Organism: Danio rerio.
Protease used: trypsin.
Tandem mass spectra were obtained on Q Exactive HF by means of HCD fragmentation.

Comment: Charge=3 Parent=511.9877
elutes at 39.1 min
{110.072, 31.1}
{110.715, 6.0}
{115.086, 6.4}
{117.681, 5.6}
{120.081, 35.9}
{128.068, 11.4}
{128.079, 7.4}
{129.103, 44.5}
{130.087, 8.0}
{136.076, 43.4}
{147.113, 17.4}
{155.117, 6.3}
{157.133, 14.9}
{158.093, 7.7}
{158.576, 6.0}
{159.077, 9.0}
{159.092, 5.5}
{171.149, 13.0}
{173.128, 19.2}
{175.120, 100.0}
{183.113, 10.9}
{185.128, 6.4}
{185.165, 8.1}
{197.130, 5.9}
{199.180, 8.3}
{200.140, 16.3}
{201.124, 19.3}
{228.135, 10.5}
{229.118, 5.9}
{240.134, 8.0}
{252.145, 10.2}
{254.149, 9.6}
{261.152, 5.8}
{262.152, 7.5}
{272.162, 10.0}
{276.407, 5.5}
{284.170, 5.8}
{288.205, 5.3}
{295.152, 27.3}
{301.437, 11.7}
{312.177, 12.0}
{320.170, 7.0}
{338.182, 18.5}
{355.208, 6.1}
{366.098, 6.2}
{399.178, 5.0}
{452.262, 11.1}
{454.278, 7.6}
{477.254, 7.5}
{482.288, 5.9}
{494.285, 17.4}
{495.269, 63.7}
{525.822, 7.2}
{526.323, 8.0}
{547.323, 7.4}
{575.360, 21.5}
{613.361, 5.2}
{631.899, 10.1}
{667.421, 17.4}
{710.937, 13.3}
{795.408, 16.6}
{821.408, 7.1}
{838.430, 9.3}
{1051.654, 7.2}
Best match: LSAIVAK[+57.0215]QVLLGHK - 0.70; something else - 0.30
Annotated peaks: 110.072 = imm(H), 129.103 = y1-H2O, 130.087 = y1-NH3, 147.113 = y1, 173.128 = a2, 183.113 = b2-H2O, 201.124 = b2, 254.149 = b3-H2O, 272.162 = b3, 284.170 = y2, 454.278 = y4, 525.822 = y9++, 526.323 = y9++ isotope, 575.360 = y10++, 631.899 = y11++, 667.421 = y12++, 710.937 = y13++